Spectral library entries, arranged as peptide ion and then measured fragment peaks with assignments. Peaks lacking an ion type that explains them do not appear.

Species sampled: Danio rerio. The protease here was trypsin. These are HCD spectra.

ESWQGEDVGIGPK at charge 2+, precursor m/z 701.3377
[147.113,8] y(1)
[159.092,100] imm W
[189.088,5] a(2)
[199.072,4] b(2)-H2O
[244.166,10] y(2)
[246.124,5] int SW-CO
[274.120,5] int SW
[301.188,38] y(3)
[315.147,10] int WQ
[375.170,6] a(3)
[385.152,12] b(3)-H2O
[402.178,5] int SWQ
[414.272,8] y(4)
[471.294,22] y(5)
[491.254,9] y(10)-H2O++
[570.362,18] y(6)
[685.389,15] y(7)
[814.433,9] y(8)
[853.450,5] y(9)-H2O
[871.454,95] y(9)
[981.501,7] y(10)-H2O
[982.487,38] y(10)-NH3
[999.513,22] y(10)
[1185.593,5] y(11)
Match confidence: high

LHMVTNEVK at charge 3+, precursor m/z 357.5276
[129.103,33] y(1)-H2O
[130.087,30] y(1)-NH3
[147.113,45] y(1)
[183.113,6] int VT-H2O
[201.124,7] int VT
[216.098,9] int TN
[223.156,7] a(2)
[226.083,3] int NE-H2O
[228.171,3] y(2)-H2O
[244.093,17] int NE
[246.182,26] y(2)
[251.151,91] b(2)
[269.107,9] int HM
[291.657,3] b(5)++
[343.161,6] int NEV
[345.141,4] int TNE
[364.181,5] b(3)-H2O
[368.176,4] int HMV
[375.225,6] y(3)
[382.192,100] b(3)
[453.267,5] a(4)
[472.241,18] y(4)-NH3
[481.260,15] b(4)
[489.267,21] y(4)
[564.297,7] b(5)-H2O
[573.289,7] y(5)-NH3
[590.315,6] y(5)
Match confidence: high

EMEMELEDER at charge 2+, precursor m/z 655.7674
[175.119,28] y(1)
[233.096,89] a(2)
[243.080,48] b(2)-H2O
[261.091,60] b(2)
[304.162,100] y(2)
[372.123,63] b(3)-H2O
[390.134,23] b(3)
[419.189,24] y(3)
[548.232,46] y(4)
[661.317,97] y(5)
[772.349,23] y(6)-H2O
[790.359,100] y(6)
[921.400,94] y(7)
[1032.433,21] y(8)-H2O
[1050.443,82] y(8)
Match confidence: high

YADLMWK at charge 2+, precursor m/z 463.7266
[104.053,3] imm M
[129.103,3] y(1)-H2O
[130.087,3] y(1)-NH3
[136.076,100] imm Y
[147.113,7] y(1)
[159.092,9] imm W
[201.124,2] int DL-CO
[207.113,26] a(2)
[229.119,6] int DL
[235.108,6] b(2)
[290.133,3] int MW-CO
[300.156,8] int ADL
[315.182,2] y(2)-H2O
[316.166,3] y(2)-NH3
[318.128,2] int MW
[333.193,20] y(2)
[350.136,4] b(3)
[360.160,4] int DLM
[431.195,3] int ADLM
[546.241,1] int DLMW
[577.318,7] y(4)
[692.345,12] y(5)
[763.383,15] y(6)
Match confidence: high

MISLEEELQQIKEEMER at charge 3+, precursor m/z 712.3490
[173.129,22] int IS-CO
[175.120,11] y(1)
[201.124,17] int IS
[215.140,4] int LE-CO
[217.138,100] a(2)
[243.135,6] int LE
[245.133,14] b(2)
[259.093,7] int EE
[314.155,7] b(3)-H2O
[330.166,7] int SLE
[332.164,8] b(3)
[372.178,4] int LEE
[435.204,4] y(3)
[564.245,7] y(4)
[586.792,4] y(9)-H2O++
[587.285,5] y(9)-NH3++
[652.340,10] y(10)++
[693.290,13] y(5)
[716.864,10] y(11)++
[772.876,6] y(12)-NH3++
[781.385,11] y(12)++
[821.382,24] y(6)
[836.900,8] y(13)-H2O++
[837.389,5] y(13)-NH3++
[845.899,25] y(13)++
[902.444,15] y(14)++
[934.473,14] y(7)
[936.951,6] y(15)-H2O++
[945.961,42] y(15)++
[1002.496,4] y(16)++
[1062.524,19] y(8)
[1173.571,4] y(9)-NH3
[1190.589,21] y(9)
[1303.679,14] y(10)
[1561.763,7] y(12)
Match confidence: high